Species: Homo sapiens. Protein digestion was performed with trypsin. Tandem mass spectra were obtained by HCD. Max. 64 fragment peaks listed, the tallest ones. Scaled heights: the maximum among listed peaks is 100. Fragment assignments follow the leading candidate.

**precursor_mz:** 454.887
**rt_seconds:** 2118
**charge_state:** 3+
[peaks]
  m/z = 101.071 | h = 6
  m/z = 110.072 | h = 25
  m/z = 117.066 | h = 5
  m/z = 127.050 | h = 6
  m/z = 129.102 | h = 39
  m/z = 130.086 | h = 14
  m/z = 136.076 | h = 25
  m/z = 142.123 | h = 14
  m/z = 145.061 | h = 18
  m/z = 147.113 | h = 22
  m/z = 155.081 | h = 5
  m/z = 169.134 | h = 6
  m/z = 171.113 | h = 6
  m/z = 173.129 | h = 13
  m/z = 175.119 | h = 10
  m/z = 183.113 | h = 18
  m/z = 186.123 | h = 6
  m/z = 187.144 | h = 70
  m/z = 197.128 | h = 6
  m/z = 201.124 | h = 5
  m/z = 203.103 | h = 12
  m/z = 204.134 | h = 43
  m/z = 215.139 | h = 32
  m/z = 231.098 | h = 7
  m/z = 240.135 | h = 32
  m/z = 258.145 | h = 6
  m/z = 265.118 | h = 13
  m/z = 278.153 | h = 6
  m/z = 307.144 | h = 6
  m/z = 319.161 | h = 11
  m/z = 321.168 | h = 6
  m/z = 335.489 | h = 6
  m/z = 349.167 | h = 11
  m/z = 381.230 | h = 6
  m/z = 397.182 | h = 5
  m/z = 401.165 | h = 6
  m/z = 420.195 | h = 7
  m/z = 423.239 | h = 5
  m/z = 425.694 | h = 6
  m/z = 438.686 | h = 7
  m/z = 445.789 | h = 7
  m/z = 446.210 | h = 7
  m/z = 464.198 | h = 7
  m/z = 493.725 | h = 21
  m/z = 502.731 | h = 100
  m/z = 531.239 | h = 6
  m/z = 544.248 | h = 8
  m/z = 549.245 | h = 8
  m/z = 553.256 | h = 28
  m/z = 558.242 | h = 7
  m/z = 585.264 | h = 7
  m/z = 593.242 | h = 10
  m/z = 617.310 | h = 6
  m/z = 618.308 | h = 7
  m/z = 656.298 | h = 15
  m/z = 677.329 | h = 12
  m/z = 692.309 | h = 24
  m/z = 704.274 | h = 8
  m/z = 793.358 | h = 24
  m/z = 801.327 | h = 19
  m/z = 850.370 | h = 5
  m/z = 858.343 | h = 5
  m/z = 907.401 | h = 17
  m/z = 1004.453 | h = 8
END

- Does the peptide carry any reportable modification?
  Yes, the peptide bears carbamylation on the N-terminus.

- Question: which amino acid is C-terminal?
  Lysine, K.

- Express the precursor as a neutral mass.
  1361.639 Da [(m/z − 1.00728) × 3].

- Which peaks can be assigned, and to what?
  147.113 -> y1 +K, 204.134 -> y2 +G, 319.161 -> y3 +D, 585.264 -> y5 +EH, 656.298 -> y6 +A, 793.358 -> y7 +H, 397.182 -> y7(2+), 425.694 -> y8(2+) +G, 907.401 -> y9 +G, 1004.453 -> y10 +P, 502.731 -> y10(2+), 335.489 -> y10(3+), 553.256 -> y11(2+) +T, 145.061 -> b1 +(carb)-T, 258.145 -> b2 +L, 129.102 -> y1-H2O, 130.086 -> y1-NH3, 186.123 -> y2-H2O, 493.725 -> y10-H2O(2+), 544.248 -> y11-H2O(2+), 240.135 -> b2-H2O, 117.066 -> a1, 155.081 -> internal PG, 187.144 -> internal LT-CO, 197.128 -> internal LT-H2O, 215.139 -> internal LT, 549.245 -> internal PGGHAE, 110.072 -> imm(H)

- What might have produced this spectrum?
  (carb)-TLTPGGHAEHDGK
Probability: 99%
Other contenders: none found